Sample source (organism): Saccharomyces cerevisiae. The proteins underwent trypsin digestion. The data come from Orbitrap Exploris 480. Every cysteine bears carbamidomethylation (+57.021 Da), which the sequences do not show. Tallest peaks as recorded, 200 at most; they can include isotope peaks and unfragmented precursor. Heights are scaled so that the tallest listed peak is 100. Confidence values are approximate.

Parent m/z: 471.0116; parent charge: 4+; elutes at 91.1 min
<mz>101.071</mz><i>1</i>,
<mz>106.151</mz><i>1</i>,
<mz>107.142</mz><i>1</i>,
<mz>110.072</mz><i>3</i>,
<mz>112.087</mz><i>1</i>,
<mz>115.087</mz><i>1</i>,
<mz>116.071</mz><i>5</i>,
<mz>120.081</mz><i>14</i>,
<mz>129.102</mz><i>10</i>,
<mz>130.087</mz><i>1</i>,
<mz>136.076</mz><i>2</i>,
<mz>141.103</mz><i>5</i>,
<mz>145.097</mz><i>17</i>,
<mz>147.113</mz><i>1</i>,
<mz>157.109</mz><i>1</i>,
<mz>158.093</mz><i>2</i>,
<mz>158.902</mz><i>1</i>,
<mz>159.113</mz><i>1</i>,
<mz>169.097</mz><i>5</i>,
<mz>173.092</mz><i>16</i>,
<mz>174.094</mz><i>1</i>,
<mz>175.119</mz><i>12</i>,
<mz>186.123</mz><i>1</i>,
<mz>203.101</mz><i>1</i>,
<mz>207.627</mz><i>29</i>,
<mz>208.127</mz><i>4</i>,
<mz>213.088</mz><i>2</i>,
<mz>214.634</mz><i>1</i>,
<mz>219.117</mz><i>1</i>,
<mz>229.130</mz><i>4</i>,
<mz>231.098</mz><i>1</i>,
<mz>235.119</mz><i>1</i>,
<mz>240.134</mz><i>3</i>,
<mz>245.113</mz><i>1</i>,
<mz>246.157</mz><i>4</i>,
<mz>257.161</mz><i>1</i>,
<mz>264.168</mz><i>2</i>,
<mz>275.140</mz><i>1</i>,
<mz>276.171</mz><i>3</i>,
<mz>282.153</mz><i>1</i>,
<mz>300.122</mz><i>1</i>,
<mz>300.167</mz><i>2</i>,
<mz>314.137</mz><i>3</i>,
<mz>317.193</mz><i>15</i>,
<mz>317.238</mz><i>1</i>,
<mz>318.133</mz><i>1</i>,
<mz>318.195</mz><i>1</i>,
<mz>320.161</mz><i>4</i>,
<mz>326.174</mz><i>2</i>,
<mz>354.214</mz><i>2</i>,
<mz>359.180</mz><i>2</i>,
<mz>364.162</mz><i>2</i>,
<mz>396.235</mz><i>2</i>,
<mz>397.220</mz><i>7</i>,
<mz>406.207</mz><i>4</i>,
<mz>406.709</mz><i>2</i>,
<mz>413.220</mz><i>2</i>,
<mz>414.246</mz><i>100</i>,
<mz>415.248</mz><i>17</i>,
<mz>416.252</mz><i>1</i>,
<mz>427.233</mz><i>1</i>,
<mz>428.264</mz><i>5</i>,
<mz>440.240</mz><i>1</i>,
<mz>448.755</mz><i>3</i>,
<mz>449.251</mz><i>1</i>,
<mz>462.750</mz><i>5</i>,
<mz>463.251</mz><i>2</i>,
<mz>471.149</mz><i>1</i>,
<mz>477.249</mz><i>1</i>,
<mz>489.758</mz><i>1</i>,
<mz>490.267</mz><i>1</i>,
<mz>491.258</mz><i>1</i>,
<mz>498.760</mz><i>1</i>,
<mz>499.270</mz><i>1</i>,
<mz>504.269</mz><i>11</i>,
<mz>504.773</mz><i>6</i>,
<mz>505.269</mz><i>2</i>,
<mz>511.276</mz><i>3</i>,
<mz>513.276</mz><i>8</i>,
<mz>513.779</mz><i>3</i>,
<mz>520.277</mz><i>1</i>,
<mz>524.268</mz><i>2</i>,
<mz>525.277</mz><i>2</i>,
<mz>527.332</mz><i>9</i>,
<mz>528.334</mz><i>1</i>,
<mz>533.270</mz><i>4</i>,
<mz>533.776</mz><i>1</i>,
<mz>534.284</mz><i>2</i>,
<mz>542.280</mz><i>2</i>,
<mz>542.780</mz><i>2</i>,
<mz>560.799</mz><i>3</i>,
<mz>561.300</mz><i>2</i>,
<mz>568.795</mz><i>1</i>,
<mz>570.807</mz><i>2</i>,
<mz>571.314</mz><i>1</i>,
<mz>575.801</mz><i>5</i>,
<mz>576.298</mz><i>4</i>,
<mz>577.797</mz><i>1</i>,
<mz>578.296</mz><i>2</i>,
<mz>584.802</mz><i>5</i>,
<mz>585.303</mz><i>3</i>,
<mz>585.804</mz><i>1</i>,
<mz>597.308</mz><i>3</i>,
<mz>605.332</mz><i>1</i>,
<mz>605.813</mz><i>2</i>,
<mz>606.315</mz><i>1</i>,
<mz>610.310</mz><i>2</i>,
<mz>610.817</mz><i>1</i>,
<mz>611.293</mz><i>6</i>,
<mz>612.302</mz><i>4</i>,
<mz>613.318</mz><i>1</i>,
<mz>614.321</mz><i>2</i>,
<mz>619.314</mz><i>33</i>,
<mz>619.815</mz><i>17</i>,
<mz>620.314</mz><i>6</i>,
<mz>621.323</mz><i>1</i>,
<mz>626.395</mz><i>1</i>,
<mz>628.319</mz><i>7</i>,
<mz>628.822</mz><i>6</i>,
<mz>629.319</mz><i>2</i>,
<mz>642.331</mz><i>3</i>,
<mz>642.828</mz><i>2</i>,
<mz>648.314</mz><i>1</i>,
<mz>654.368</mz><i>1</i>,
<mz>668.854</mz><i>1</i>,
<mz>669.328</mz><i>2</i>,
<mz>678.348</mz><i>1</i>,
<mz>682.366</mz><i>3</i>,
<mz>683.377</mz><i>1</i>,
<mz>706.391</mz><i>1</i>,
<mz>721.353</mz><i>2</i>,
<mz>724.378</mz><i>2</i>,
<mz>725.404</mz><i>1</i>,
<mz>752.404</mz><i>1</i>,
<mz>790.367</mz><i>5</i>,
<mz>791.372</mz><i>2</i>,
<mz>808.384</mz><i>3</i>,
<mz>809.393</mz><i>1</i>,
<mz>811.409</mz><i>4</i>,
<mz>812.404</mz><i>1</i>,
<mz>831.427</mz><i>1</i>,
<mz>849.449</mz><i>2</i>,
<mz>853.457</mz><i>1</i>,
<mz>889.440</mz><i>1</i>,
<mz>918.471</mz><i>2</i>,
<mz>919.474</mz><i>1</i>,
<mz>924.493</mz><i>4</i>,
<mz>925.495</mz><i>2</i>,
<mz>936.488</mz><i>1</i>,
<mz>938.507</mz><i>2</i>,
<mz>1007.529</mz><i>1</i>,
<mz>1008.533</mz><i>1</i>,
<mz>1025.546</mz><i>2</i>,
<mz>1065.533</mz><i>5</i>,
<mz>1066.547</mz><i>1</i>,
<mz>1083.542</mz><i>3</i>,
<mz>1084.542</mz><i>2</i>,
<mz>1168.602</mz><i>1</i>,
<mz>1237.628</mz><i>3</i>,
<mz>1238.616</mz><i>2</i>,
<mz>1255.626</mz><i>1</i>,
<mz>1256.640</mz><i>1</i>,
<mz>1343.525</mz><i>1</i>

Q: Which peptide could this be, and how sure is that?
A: TAFKPHELTE[Methyl]SVLPAAR - 90%

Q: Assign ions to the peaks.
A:
- imm H, 110.072
- imm R-NH3, 112.087
- imm F, 120.081
- PA-CO internal, 141.103
- a2, 145.097
- y1-H2O, 157.109
- y1-NH3, 158.093
- PA internal, 169.097
- b2, 173.092
- b2 isotope, 174.094
- y1, 175.119
- E[Methyl]S-CO internal, 203.101
- y4²⁺, 207.627
- y4²⁺ isotope, 208.127
- E[Methyl]S-H2O internal, 213.088
- y2-NH3, 229.130
- E[Methyl]S internal, 231.098
- PH internal, 235.119
- PAA internal, 240.134
- TE[Methyl] internal, 245.113
- y2, 246.157
- y5²⁺, 264.168
- FK internal, 276.171
- y3-NH3, 300.167
- y3, 317.193
- y3 isotope, 318.195
- b3, 320.161
- PHE internal, 364.162
- y4-H2O, 396.235
- y4-NH3, 397.220
- b7²⁺, 406.207
- b7²⁺ isotope, 406.709
- y4, 414.246
- y4 isotope, 415.248
- y4 2nd isotope, 416.252
- b8²⁺, 462.750
- b8²⁺ isotope, 463.251
- b9-H2O²⁺, 504.269
- b9-H2O²⁺ isotope, 504.773
- b9²⁺, 513.276
- b9²⁺ isotope, 513.779
- y5, 527.332
- y5 isotope, 528.334
- b10-H2O²⁺, 575.801
- b10-H2O²⁺ isotope, 576.298
- PHELT internal, 578.296
- b10²⁺, 584.802
- b10²⁺ isotope, 585.303
- b10²⁺ 2nd isotope, 585.804
- b11-H2O²⁺, 619.314
- b11-H2O²⁺ isotope, 619.815
- b11-H2O²⁺ 2nd isotope, 620.314
- y6, 626.395
- b11²⁺, 628.319
- b11²⁺ isotope, 628.822
- b11²⁺ 2nd isotope, 629.319
- a6, 654.368
- y12²⁺, 668.854
- b6, 682.366
- PHELTE[Methyl] internal, 721.353
- b7, 811.409
- b8, 924.493
- b8 isotope, 925.495
- b9-H2O, 1007.529
- b9-H2O isotope, 1008.533
- b9, 1025.546
- b10, 1168.602
- b11-H2O, 1237.628
- b11-NH3, 1238.616
- b11, 1255.626
- b11 isotope, 1256.640